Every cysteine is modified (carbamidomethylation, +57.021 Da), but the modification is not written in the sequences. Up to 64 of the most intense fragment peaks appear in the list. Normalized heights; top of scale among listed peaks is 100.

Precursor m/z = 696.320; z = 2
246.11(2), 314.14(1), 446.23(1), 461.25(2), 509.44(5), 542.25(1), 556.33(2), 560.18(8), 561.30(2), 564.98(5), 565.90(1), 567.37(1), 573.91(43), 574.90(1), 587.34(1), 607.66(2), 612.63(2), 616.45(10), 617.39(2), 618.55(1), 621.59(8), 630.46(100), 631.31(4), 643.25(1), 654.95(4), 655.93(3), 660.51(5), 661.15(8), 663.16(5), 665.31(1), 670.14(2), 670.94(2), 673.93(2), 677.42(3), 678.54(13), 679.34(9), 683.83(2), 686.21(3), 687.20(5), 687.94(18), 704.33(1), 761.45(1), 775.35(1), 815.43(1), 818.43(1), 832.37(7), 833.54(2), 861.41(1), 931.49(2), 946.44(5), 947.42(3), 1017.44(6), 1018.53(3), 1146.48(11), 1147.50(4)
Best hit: GHHEVGSGGQAEIN
ID confidence: 0.99
Modified residues: none
Elemental formula: C56H86N20O22
Calculated mass: 1390.6226 Da
Bonds covered: 7 of 13
Protein: Glutamine synthetase (glnA1, P9WN39)
Residues the ladder does not order: G1-V5, G6-S7, G9-Q10
Fragment matches:
246.11	y(2)+
446.23	y(4)+
556.33	y(5)-H2O+
560.18	b(5)+
561.30	b(5)+ isotope
573.91	b(12)++
630.46	b(13)++
631.31	y(6)+
686.21	b(7)-H2O+
704.33	b(7)+
832.37	y(9)+
833.54	y(9)+ isotope
946.44	b(10)+
947.42	b(10)+ isotope
1017.44	b(11)+
1018.53	b(11)+ isotope
1146.48	b(12)+
1147.50	b(12)+ isotope

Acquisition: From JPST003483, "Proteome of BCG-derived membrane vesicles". The material is from Mycobacterium tuberculosis variant bovis BCG. Enzymatic digestion was performed using trypsin. Instrument | LTQ Orbitrap Velos Pro. The fragment scans are low resolution (about ±0.5 m/z).